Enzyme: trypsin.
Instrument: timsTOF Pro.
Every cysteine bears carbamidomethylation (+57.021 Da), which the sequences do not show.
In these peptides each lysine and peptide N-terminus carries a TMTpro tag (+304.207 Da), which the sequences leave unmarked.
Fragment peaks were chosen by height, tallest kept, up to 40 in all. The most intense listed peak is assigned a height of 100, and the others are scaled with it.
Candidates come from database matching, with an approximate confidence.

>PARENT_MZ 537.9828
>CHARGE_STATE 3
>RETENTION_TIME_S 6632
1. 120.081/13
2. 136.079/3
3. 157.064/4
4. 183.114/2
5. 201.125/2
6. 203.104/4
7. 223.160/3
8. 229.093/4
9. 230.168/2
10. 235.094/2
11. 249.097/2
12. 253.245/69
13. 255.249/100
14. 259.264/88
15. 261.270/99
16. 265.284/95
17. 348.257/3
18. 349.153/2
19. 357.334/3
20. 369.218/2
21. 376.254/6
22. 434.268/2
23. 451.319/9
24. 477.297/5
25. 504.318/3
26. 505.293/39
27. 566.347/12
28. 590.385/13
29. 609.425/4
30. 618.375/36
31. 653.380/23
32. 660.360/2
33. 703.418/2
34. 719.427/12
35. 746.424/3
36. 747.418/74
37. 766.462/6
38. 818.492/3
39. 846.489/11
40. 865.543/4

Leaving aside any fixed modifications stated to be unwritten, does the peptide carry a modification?
The answer is no.

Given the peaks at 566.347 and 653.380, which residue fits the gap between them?
Measured gap 87.033 versus residue mass 87.032: a match to serine (S).

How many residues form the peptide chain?
It has 9 residues.

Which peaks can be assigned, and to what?
747.418 b4 | 505.293 b2 | 618.375 b3 | 653.380 y3 | 590.385 a3 | 719.427 a4 | 566.347 y2 | 846.489 b5 | 451.319 y1 | 376.254 b1 | 766.462 y4 | 477.297 a2 | 818.492 a5 | 348.257 a1

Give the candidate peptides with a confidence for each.
1) AELEVLSDK (prob. 0.99)

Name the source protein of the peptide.
Utrophin (Utrn, A0A8C2MXZ2), residues 2143 to 2151 (shared; other genes: 1).

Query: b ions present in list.
b1, b2, b3, b4 and b5.